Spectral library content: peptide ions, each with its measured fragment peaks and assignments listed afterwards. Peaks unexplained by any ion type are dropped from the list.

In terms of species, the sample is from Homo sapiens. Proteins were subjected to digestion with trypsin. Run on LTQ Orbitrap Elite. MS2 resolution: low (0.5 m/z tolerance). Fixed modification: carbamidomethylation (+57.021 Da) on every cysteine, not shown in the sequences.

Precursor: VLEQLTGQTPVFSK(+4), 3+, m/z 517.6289
185.07(111) (a(2))
213.27(148) (b(2))
238.20(14) (y(2))
291.17(52) (y(5)++)
385.43(40) (y(3))
425.32(128) (y(8)-H2O++)
475.73(152) (y(9)-H2O++)
484.74(93) (y(9)++)
485.78(247) (b(9)++)
532.51(76) (y(10)-H2O++)
581.36(212) (y(5))
583.40(104) (b(5))
596.67(223) (y(11)-H2O++)
660.87(999) (y(12)-H2O++)
669.99(124) (y(12)++)
682.44(64) (y(6))
717.45(97) (y(13)-H2O++)
849.53(59) (y(8)-H2O)
850.69(16) (y(8)-H2O 13C)
869.46(27) (b(8))
970.59(28) (b(9))
Match confidence: 0.99

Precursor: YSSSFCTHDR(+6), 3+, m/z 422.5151
136.01(106) (immonium Y)
181.10(80) (y(1))
223.07(153) (a(2))
233.09(62) (b(2)-H2O)
251.08(142) (b(2))
407.17(145) (b(4)-H2O)
464.70(95) (y(7)++)
499.25(193) (y(8)-H2O++)
508.25(999) (y(8)++)
551.75(454) (y(9)++)
694.39(23) (y(5))
Match confidence: 0.99